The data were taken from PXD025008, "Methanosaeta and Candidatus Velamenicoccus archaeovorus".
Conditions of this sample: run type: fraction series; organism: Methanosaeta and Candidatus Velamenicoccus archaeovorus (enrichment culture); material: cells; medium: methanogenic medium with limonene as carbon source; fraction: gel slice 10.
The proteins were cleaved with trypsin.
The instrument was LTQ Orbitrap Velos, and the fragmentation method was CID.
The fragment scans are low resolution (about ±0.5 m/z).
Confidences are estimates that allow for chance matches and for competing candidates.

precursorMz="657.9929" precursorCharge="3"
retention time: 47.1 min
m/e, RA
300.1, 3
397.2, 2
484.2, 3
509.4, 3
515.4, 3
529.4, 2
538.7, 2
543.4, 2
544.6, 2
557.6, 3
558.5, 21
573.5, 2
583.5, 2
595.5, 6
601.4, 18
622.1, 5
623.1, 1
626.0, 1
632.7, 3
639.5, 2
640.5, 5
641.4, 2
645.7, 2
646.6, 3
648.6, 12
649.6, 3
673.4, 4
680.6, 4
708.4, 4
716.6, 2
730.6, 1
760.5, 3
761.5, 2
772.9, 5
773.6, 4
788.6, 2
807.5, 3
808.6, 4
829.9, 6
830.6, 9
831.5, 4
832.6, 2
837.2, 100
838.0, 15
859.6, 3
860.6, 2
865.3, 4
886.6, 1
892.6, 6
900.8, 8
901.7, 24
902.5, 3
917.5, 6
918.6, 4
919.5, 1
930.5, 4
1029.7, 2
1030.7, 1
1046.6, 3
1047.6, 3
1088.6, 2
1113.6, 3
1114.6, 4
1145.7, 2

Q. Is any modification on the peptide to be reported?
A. None.

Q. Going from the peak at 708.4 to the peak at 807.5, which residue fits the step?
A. Gap 99.1: valine (V), residue mass 99.1.

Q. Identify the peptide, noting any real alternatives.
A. GIEPSEGREPLVDVMSEK
Certainty: high, 99%

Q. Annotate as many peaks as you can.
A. 708.4: y6 | 807.5: y7 | 509.4: y9(2+) | 680.6: y12(2+) | 788.6: y14(2+) | 837.2: y15(2+) | 558.5: y15(3+) | 901.7: y16(2+) | 601.4: y16(3+) | 300.1: b3 | 397.2: b4 | 484.2: b5 | 583.5: b11(2+)

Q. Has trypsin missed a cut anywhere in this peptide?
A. The sequence shows 1: after R8.

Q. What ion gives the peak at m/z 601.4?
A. At m/z 601.4 the ion is y16(3+), which denotes the last 16 residues (EPSEGREPLVDVMSEK), charge 3+.

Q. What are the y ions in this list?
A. y6, y7, y9, y12, y14, y15 and y16.

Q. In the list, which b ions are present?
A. b3, b4, b5 and b11.